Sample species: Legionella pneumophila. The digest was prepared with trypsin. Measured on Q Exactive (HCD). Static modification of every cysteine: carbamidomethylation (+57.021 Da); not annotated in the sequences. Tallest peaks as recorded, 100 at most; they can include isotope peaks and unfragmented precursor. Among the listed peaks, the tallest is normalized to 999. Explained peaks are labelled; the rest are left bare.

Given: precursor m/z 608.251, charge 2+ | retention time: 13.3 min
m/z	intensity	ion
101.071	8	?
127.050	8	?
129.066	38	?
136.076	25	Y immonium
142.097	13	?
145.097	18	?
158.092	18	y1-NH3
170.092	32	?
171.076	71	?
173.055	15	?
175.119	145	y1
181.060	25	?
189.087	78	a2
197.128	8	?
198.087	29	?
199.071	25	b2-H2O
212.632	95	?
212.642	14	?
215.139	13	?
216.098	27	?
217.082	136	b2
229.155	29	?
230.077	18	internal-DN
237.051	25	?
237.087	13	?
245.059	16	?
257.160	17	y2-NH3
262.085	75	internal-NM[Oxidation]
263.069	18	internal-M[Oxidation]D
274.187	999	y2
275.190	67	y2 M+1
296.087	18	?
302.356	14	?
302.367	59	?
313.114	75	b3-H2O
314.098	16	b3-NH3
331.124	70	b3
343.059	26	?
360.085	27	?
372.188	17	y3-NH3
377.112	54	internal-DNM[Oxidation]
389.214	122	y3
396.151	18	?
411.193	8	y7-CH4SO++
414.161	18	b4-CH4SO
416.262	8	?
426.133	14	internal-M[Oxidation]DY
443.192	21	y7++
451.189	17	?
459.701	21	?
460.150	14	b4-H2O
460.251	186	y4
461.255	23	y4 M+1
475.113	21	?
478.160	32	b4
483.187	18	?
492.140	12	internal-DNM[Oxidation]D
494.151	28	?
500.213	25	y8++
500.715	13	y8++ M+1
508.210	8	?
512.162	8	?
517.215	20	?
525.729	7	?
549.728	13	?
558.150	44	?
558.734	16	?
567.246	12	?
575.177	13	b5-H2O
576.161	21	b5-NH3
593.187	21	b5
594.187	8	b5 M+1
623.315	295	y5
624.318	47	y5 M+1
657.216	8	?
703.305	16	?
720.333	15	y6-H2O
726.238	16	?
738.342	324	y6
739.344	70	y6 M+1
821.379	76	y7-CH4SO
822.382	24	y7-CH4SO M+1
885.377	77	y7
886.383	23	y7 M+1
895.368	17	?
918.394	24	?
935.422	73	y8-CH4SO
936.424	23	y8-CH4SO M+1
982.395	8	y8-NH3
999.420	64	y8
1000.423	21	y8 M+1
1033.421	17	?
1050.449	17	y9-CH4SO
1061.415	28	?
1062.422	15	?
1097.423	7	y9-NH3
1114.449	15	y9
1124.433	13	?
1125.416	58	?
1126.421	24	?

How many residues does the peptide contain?
Length: 10 residues.

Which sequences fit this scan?
TDNM[Oxidation]DYADVR, 0.99